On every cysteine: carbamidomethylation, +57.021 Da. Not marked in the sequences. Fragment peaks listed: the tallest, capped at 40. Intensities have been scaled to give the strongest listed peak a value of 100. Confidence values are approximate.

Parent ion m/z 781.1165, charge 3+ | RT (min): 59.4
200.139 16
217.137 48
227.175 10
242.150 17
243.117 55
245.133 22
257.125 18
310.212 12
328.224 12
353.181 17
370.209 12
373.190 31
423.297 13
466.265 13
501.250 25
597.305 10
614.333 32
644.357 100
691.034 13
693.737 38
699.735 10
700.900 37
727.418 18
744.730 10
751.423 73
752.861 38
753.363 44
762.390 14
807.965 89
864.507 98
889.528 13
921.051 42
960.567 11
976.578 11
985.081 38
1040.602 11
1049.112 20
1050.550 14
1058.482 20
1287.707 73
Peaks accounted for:
889.528,y7
960.567,y8 +A
1287.707,y11 +PTE
644.357,y11^2
700.900,y12^2 +L
751.423,y13^2 +T
807.965,y14^2 +I
864.507,y15^2 +L
921.051,y16^2 +L
985.081,y17^2 +Q
1049.112,y18^2 +Q
245.133,b2 +ML
373.190,b3 +Q
501.250,b4 +Q
614.333,b5 +L
727.418,b6 +L
200.139,y3-NH3^2
1040.602,y18-NH3^2
597.305,b5-NH3
217.137,a2
227.175,internal LL
242.150,internal LQ
257.125,internal QQ
310.212,internal LIT-H2O
328.224,internal LIT
370.209,internal LQQ
Best match: MLQQLLITLPTEASTWVKLR [99%]
PTMs: none
Explained intensity: 74%
Measured neutral mass: 2340.328 Da
Stretches of unproven order: M1-L2, P10-E12, S14-R20

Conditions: Sample details: run type: standard. MS2 fragmentation method: HCD. Origin: chemical peptide synthesis.